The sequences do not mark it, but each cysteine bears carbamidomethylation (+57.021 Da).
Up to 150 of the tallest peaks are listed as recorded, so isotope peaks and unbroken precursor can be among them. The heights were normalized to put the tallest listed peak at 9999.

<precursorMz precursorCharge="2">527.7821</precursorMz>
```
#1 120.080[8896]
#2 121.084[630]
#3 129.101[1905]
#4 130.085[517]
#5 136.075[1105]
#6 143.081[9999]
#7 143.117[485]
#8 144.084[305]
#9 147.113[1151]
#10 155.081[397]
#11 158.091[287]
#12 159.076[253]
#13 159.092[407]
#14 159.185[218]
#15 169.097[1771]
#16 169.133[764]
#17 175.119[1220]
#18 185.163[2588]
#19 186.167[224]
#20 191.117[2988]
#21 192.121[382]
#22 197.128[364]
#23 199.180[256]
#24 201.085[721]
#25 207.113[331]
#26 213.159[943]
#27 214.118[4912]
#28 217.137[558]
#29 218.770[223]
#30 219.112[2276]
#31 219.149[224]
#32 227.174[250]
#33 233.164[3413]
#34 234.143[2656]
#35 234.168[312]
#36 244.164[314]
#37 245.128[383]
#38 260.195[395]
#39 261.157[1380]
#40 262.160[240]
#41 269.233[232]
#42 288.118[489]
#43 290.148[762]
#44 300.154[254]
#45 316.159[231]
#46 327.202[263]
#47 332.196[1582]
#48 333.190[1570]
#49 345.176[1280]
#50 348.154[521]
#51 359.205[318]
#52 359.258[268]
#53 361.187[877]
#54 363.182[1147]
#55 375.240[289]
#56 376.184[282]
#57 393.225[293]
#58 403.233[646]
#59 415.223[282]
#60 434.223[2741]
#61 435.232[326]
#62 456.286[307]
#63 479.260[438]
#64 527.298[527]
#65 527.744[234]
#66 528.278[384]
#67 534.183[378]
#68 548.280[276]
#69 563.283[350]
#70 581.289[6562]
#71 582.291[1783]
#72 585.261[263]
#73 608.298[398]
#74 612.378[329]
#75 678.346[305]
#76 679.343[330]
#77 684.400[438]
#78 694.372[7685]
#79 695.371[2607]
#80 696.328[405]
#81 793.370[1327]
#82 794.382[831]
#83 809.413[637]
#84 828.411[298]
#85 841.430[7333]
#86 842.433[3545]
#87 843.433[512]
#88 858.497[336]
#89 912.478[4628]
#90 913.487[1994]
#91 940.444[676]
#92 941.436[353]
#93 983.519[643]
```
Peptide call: AAAFLFAESK, 99%
Precursor error: +0.1 ppm
From protein: Kinesin like protein (klp-16, G5ECC0)
Fragment assignments: 147.113: y(1) | 234.143: y(2) | 363.182: y(3) | 434.223: y(4) | 581.289: y(5) | 694.372: y(6) | 841.430: y(7) | 912.478: y(8) | 983.519: y(9) | 143.081: b(2) | 214.118: b(3) | 361.187: b(4) | 129.101: y(1)-H2O | 130.085: y(1)-NH3 | 345.176: y(3)-H2O | 563.283: y(5)-H2O | 333.190: a(4) | 191.117: AF-CO internal | 201.085: AE internal | 219.112: AF internal | 233.164: FL-CO internal | 261.157: FL internal | 288.118: AES internal | 290.148: AAF internal | 332.196: AFL internal | 348.154: FAE internal | 403.233: AAFL internal | 479.260: AFLF internal | 120.080: imm(F) | 121.084: imm(F) isotope | 144.084: b(2) isotope | 192.121: AF-CO internal isotope | 234.168: FL-CO internal isotope | 262.160: FL internal isotope | 582.291: y(5) isotope | 695.371: y(6) isotope | 842.433: y(7) isotope | 843.433: y(7) 2nd isotope | 913.487: y(8) isotope

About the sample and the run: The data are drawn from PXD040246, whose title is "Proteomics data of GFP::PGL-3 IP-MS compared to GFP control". The sample was sourced from Caenorhabditis elegans. Experimental condition: material: embryos; treatment: heat stress (26 °C); extract: GFP-Trap immunoprecipitation. Enzyme: trypsin. The instrument was Orbitrap Exploris 480, and the fragmentation method was HCD.